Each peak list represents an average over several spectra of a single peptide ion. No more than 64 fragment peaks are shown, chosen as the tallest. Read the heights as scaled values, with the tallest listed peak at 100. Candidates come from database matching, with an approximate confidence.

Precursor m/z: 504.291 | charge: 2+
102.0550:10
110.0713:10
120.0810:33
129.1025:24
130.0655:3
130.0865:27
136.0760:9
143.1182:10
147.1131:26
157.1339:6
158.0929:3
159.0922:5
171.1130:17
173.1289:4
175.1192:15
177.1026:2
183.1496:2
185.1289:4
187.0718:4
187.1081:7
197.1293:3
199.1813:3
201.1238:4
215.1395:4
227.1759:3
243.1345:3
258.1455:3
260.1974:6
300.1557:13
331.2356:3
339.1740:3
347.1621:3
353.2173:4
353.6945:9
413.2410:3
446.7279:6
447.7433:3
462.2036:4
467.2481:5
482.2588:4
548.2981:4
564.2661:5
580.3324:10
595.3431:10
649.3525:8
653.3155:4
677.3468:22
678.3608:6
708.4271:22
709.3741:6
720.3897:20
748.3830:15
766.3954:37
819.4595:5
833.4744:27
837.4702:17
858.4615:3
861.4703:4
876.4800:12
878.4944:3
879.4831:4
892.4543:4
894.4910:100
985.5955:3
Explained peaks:
y1: 147.1131
y2: 260.1974
y3: 331.2356
y4: 482.2588
y5: 595.3431
y6: 708.4271
y7: 837.4702
y8: 894.4910
b2: 171.1130
b3: 300.1557
b4: 413.2410
b6: 677.3468
b7: 748.3830
b8: 861.4703
y1-18: 129.1025
y1-17: 130.0865
y7-18: 819.4595
y8-18: 876.4800
a2: 143.1182
a6: 649.3525
a7: 720.3897
a8: 833.4744
internal-AL-28: 157.1339
internal-AL: 185.1289
internal-GE: 187.0718
internal-LL-28: 199.1813
internal-EL-28: 215.1395
internal-LL: 227.1759
internal-EL: 243.1345
imm. E: 102.0550
b6 isotope: 678.3608
Putative IDs:
- LGELLEALK and a sodium ion in place of a proton (+21.982 Da), position not fixed by the fragments (0.99)
Protein match: 2-oxoglutarate dehydrogenase E1 component (sucA, P0AFG3)

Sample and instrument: Biological source: Escherichia coli. Fragmentation used: HCD.